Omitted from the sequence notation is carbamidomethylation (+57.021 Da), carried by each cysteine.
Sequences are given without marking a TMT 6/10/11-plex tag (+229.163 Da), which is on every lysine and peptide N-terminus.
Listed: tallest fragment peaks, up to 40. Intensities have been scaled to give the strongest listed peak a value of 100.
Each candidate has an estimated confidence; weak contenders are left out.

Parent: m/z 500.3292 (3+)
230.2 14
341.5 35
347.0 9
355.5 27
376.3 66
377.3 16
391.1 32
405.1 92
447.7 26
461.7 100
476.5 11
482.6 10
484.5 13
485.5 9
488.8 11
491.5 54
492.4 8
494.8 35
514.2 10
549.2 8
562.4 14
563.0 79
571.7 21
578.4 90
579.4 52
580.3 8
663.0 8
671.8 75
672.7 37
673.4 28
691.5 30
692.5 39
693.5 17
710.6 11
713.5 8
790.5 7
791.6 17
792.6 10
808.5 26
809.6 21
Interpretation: RPIIVISDK
Confidence: 99%
Modifications: only the fixed ones
Precursor error: +0.6 ppm
Cleavages seen: 5 of 8
Species: Homo sapiens
Order not fixed by the main ion series: R1-I4
What each peak is:
230.2 14 ?
341.5 35 ?
347.0 9 ?
355.5 27 b4^2
376.3 66 y1
377.3 16 y1 13C
391.1 32 ?
405.1 92 b5^2
447.7 26 ?
461.7 100 b6^2
476.5 11 ?
482.6 10 ?
484.5 13 ?
485.5 9 ?
488.8 11 ?
491.5 54 y2
492.4 8 y2 13C
494.8 35 precursor-18^3
514.2 10 ?
549.2 8 ?
562.4 14 b8^2
563.0 79 ?
571.7 21 ?
578.4 90 y3
579.4 52 ?
580.3 8 ?
663.0 8 ?
671.8 75 ?
672.7 37 ?
673.4 28 y4-18
691.5 30 y4
692.5 39 ?
693.5 17 ?
710.6 11 ?
713.5 8 ?
790.5 7 y5
791.6 17 b5-17
792.6 10 b5-17 13C
808.5 26 b5
809.6 21 ?

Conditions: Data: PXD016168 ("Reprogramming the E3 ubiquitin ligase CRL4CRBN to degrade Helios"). Organism: Homo sapiens. Sample details: run type: fraction series; strain: Jurkat; material: cells; health: T-cell acute lymphoblastic leukemia cell line; time: 4 hours; tmt channels: vehicle (DMSO) x3, ALV1 1 µM, ALV2 1 µM; fraction: 15. Digestion: trypsin. Fragmentation was carried out by CID, with Orbitrap Fusion Lumos as the instrument. MS2 resolution: low (0.5 m/z tolerance).